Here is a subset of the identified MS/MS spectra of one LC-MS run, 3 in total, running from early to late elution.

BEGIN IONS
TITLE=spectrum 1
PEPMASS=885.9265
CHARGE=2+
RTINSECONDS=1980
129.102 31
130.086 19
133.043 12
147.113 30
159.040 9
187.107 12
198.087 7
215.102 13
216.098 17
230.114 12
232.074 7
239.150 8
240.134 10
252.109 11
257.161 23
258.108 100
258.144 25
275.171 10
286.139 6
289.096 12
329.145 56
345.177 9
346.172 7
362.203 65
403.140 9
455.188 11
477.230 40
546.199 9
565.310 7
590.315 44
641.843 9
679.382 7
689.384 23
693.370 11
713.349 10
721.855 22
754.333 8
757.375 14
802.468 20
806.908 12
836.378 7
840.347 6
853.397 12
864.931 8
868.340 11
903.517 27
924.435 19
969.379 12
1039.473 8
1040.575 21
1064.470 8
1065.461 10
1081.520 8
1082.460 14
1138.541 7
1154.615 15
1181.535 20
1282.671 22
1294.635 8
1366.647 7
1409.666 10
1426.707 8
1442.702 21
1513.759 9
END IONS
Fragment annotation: 147.113 = y1 +K | 275.171 = y2 +Q | 362.203 = y3 +S | 477.230 = y4 +D | 590.315 = y5 +L | 689.384 = y6 +V | 802.468 = y7 +L | 903.517 = y8 +T | 1040.575 = y9 +H | 1154.615 = y10 +N | 1282.671 = y12 +GA | 641.843 = y12(2+) | 1442.702 = y13 +C[Carbamidomethyl] | 721.855 = y13(2+) | 757.375 = y14(2+) +A | 806.908 = y15(2+) +V | 159.040 = b1 +[Carbamyl]-D | 258.108 = b2 +V | 329.145 = b3 +A | 546.199 = b5 +C[Carbamidomethyl]G | 868.340 = b8 +ANH | 969.379 = b9 +T | 1082.460 = b10 +L | 1181.535 = b11 +V | 129.102 = y1-18 | 130.086 = y1-17 | 257.161 = y2-18 | 258.144 = y2-17 | 345.177 = y3-17 | 713.349 = y13-17(2+) | 230.114 = a2 | 840.347 = a8 | 198.087 = int. SQ-18 | 216.098 = int. SQ | 232.074 = int. AC[Carbamidomethyl] | 252.109 = int. NH | 289.096 = int. AC[Carbamidomethyl]G | 403.140 = int. C[Carbamidomethyl]GAN | 133.043 = imm(C(cam))
Putative IDs:
1. [Carbamyl]-DVAC[Carbamidomethyl]GANHTLVLDSQK, probability 99%
Elemental formula: C72H119N23O27S; Monoisotopic mass: 1769.8366 Da; Share of listed intensity explained: 78%; Cleavages seen: 15 of 15; Order not shown by the fragments: none

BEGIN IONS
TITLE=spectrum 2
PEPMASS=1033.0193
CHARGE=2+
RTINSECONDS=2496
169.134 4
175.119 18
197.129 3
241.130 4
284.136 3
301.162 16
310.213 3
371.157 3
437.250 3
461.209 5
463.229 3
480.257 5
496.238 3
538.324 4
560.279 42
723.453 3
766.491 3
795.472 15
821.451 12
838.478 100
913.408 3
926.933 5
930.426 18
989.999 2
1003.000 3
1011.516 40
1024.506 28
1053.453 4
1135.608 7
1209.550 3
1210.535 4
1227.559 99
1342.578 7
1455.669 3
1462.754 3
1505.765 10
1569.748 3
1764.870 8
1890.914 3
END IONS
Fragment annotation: 175.119 = y1 +R | 461.209 = y5 | 560.279 = y6 +V | 930.426 = y10 | 1227.559 = y13 +PAE | 1342.578 = y14 +D | 1455.669 = y15 +L | 1764.870 = y18 +PVI | 301.162 = b2 +[Carbamyl]-TR | 723.453 = b6 | 838.478 = b7 +D | 1135.608 = b10 +PAE | 1505.765 = b14 | 1890.914 = b19 | 913.408 = y10-17 | 1209.550 = y13-18 | 1210.535 = y13-17 | 284.136 = b2-17 | 480.257 = b4-17 | 821.451 = b7-17 | 1024.506 = p-17(2+) | 169.134 = int. PV-28 | 197.129 = int. PV | 310.213 = int. PVI | 371.157 = int. PTGD | 496.238 = int. PAEPT | 538.324 = int. PVILD
Putative IDs:
1. [Carbamyl]-TRPVILDPAEPTGDVGGGDR, probability 90%
Elemental formula: C86H141N27O32; Monoisotopic mass: 2064.0236 Da; Share of listed intensity explained: 83%; Cleavages seen: 8 of 19; Order not shown by the fragments: T1-R2, P3-I5, P8-E10, P11-D14, G16-D19

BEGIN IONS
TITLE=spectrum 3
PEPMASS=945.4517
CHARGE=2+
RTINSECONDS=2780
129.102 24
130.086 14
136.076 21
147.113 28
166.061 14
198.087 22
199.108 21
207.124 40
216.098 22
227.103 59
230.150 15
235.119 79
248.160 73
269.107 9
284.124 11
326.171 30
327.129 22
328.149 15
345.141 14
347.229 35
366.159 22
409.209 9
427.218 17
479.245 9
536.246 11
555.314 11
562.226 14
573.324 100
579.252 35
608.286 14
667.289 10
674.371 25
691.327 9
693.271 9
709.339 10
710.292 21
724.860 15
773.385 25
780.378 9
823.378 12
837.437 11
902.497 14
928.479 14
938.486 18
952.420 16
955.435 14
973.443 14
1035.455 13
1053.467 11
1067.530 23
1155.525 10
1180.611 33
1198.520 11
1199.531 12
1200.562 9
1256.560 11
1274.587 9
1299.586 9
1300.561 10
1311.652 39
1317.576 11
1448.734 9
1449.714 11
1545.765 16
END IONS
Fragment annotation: 147.113 = y1 +K | 248.160 = y2 +T | 347.229 = y3 +V | 573.324 = y5 +PE | 674.371 = y6 +T | 837.437 = y7 +Y | 938.486 = y8 +T | 1067.530 = y9 +E | 1180.611 = y10 +L | 1311.652 = y11 +M | 724.860 = y12(2+) +H | 1545.765 = y13 +P | 773.385 = y13(2+) | 216.098 = b2 +[Carbamyl]-AT | 345.141 = b3 +E | 579.252 = b5 +PH | 710.292 = b6 +M | 823.378 = b7 +L | 952.420 = b8 +E | 1053.467 = b9 +T | 1317.576 = b11 +YT | 129.102 = y1-18 | 130.086 = y1-17 | 230.150 = y2-18 | 555.314 = y5-18 | 198.087 = b2-18 | 327.129 = b3-18 | 1035.455 = b9-18 | 1198.520 = b10-18 | 199.108 = int. TP | 207.124 = int. PH-28 | 227.103 = int. EP | 235.119 = int. PH | 269.107 = int. HM | 326.171 = int. PEV | 328.149 = int. TEP | 366.159 = int. PHM | 427.218 = int. TPEV | 479.245 = int. PHML | 608.286 = int. PHMLE | 709.339 = int. PHMLET | 136.076 = imm(Y) | 1199.531 = b10-18 M+1
Putative IDs:
1. [Carbamyl]-ATEPHMLETYTPEVTK, probability 99%
Elemental formula: C82H128N20O29S; Monoisotopic mass: 1888.8877 Da; Share of listed intensity explained: 82%; Cleavages seen: 13 of 15; Order not shown by the fragments: A1-T2, P12-E13

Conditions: Taxon: Homo sapiens. Conditions of this sample: clinical group: histologically normal; time: adult; material: monocytes; extract: basic reversed-phase peptide fractionation; method: basic reversed-phase fractionation, LTQ Orbitrap Elite; fraction: 19. Peptides were generated by digestion with trypsin. The method of fragmentation was HCD.